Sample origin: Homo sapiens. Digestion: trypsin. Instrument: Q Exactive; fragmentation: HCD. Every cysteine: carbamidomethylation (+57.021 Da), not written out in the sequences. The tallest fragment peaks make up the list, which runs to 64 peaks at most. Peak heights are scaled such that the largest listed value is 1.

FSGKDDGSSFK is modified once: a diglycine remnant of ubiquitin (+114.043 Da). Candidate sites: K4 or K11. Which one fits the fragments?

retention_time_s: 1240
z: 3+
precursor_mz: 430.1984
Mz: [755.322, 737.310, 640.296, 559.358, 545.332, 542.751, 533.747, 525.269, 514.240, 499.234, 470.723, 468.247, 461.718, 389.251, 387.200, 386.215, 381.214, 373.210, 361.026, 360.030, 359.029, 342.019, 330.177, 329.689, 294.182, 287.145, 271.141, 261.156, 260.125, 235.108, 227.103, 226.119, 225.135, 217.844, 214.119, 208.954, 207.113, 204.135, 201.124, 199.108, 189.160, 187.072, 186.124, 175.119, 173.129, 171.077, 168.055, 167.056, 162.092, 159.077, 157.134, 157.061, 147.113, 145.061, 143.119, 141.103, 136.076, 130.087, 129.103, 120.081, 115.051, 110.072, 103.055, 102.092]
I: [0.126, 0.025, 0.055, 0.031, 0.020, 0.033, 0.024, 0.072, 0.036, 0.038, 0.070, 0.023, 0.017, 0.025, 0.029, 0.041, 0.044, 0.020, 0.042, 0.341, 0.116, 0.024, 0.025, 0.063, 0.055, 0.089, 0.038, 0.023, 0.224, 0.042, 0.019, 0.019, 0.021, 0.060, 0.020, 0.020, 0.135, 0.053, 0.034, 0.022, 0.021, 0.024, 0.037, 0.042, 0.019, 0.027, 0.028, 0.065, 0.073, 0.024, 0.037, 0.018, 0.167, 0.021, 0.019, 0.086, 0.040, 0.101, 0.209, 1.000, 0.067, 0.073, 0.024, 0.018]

Putting the modification on K4 matches y1 at 147.113, y5 at 525.269 and y7 at 755.322; putting it on K11 does not. The site of modification is K4; the peptide is FSGK(gg)DDGSSFK.

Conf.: confident, 99%
Fragment annotation: {"immonium F": 120.08, "y1-H2O": 129.10, "y1-NH3": 130.09, "internal SG": 145.06, "y1": 147.11, "a2": 207.11, "b2": 235.11, "y2": 294.18, "y3": 381.21, "internal SGK(gg)": 387.20, "y4": 468.25, "y8++": 499.23, "y5": 525.27, "y6": 640.30, "y7-H2O": 737.31, "y7": 755.32}